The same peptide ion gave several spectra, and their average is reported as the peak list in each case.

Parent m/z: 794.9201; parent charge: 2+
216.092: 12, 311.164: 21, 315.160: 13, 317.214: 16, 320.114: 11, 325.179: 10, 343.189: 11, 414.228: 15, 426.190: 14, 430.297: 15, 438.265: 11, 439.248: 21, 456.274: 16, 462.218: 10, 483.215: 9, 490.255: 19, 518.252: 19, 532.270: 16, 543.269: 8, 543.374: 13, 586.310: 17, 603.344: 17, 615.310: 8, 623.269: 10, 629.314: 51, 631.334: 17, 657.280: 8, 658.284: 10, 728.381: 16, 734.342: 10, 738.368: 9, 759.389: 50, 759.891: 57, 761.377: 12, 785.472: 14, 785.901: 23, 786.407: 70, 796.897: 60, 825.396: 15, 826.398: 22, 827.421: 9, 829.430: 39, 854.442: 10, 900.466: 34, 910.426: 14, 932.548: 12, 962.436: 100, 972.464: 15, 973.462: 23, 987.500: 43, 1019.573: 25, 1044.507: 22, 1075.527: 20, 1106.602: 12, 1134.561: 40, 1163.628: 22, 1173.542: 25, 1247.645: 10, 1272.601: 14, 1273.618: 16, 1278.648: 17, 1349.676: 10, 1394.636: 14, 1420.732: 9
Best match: APAADGSSFNQLLGIK (0.99)
Mods: none; Calculated mass: 1587.8257 Da; Explained intensity: 34%; Order not shown by the fragments: N10-Q11, G14-K16
Fragment matches: 311.16 b4 | 317.21 y3 | 426.19 b5 | 430.30 y4 | 483.22 b6 | 543.37 y5 | 657.28 b8 | 759.39 y15 2+ | 759.89 y15 2+ iso1 | 785.47 y7 | 785.90 p-H2O 2+ | 786.41 p-NH3 2+ | 932.55 y8 | 1019.57 y9 | 1106.60 y10 | 1163.63 y11 | 1272.60 b13 | 1273.62 b13 iso1 | 1278.65 y12 | 1349.68 y13 | 1420.73 y14

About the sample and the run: The sample material stems from Zea mays. For these spectra the fragmentation method was CID.